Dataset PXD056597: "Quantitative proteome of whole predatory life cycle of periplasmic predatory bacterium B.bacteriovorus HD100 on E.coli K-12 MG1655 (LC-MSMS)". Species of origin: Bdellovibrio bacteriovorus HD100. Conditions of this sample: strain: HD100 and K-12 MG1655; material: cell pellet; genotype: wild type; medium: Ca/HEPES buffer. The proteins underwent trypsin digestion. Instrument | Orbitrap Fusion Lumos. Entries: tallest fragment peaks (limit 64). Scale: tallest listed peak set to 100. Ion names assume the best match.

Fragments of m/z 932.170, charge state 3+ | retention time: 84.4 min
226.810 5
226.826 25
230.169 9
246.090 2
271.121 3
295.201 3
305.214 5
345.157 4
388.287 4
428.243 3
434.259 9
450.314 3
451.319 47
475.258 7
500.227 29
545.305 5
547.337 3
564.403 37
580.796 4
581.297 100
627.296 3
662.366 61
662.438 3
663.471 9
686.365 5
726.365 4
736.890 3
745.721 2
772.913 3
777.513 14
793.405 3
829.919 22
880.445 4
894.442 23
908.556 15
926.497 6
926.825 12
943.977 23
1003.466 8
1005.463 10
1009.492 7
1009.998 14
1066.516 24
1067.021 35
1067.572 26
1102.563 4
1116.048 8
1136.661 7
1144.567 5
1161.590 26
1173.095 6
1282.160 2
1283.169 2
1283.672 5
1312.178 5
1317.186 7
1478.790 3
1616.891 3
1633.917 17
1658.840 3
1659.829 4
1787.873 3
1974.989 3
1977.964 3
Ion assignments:
y1 +K(tmtpro) 451.319
y2 +I 564.403
y3 +V 663.471
y4 +N 777.513
y5 +M 908.556
y7 +EV 1136.661
y12 1633.917
b1 +(tmtpro)-E 434.259
b2 +I 547.337
b3 +D 662.366
b4 +M 793.405
b5 2+ +R 475.258
b7 +PD 1161.590
b7 2+ 581.297
b9 2+ +PI 686.365
b10 2+ +T 736.890
b12 +AD 1658.840
b12 2+ 829.919
b13 +E 1787.873
b13 2+ 894.442
b14 2+ +V 943.977
b15 2+ +M 1009.492
b16 2+ +N 1066.516
b17 2+ +V 1116.048
y12-NH3 1616.891
b7-NH3 1144.567
prec-NH3 3+ 926.497
internal MN 246.090
internal VMN 345.157
internal DMRP 500.227
internal PITADE 627.296
whole tag 305.214
prec-NH3 3+ M+1 926.825
b15 2+ M+1 1009.998
b16 2+ M+1 1067.021
b12 M+1 1659.829
Leading candidate: (tmtpro)-EIDMRPDPITADEVMNVIK(tmtpro) [99%]
Mods: a TMTpro tag on the N-terminus and a TMTpro tag on K19
Calculated monoisotopic mass: 2793.4902 Da
Backbone bonds with an ion: 15 of 18
Protein match: Glutamyl-tRNA amidotransferase (Bd0240, Q6MR59)
Position in protein: 37-55
Species: Bdellovibrio bacteriovorus
Observed mass: 2793.488 Da